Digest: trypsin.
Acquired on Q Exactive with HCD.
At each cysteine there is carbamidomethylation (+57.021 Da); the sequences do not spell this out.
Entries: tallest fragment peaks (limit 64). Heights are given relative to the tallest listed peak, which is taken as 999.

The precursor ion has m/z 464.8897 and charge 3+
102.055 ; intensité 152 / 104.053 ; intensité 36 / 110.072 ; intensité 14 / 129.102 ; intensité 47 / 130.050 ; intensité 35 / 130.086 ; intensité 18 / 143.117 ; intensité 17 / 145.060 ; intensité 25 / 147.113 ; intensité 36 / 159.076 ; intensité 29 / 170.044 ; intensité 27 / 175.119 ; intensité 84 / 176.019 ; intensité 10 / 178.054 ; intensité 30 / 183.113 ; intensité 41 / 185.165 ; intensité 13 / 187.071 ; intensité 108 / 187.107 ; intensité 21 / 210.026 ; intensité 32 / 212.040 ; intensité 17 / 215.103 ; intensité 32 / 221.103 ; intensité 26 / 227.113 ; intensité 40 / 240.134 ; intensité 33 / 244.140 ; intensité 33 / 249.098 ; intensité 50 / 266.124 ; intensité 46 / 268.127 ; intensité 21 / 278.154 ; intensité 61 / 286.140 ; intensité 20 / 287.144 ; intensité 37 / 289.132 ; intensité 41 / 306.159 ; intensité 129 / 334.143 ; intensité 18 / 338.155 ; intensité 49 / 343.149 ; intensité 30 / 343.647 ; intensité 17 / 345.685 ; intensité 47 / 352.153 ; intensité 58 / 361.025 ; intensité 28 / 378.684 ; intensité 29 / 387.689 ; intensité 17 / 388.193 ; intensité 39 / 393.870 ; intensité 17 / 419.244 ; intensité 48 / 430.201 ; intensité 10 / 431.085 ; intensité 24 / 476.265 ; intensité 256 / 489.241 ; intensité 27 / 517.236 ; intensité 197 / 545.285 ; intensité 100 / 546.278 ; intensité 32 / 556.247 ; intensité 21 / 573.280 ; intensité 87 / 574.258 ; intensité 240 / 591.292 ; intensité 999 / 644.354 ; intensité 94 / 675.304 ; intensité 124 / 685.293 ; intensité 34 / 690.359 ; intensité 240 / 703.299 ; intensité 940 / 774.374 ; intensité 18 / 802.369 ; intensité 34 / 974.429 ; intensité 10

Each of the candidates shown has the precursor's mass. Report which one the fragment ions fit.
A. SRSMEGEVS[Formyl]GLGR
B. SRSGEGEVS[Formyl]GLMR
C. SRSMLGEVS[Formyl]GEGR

The answer is B, SRSGEGEVS[Formyl]GLMR. Matching the b and y ions to the spectrum gives 2 for A, 14 for B and 2 for C.

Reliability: 0.90
Peak labels: y(1)+ 175.119, y(2)+ 306.159, y(3)+ 419.244, y(4)+ 476.265, y(5)+ 591.292, y(6)+ 690.359, y(6)++ 345.685, b(2)+ 244.140, b(4)+ 388.193, b(5)+ 517.236, b(6)+ 574.258, b(7)+ 703.299, b(7)++ 352.153, b(8)+ 802.369, y(2)-NH3+ 289.132, y(5)-H2O+ 573.280, y(5)-H2O++ 287.144, y(8)-NH3++ 430.201, b(2)-NH3+ 227.113, b(6)-H2O+ 556.247, b(7)-H2O+ 685.293, b(7)-H2O++ 343.149, a(5)+ 489.241, a(7)+ 675.304, a(8)+ 774.374, int SG 145.060, int GE-CO 159.076, int GE 187.071, int VS[Formyl]-CO 187.107, int VS[Formyl] 215.103, int GEV-H2O 268.127, int GEV 286.140, immonium E 102.055, immonium M 104.053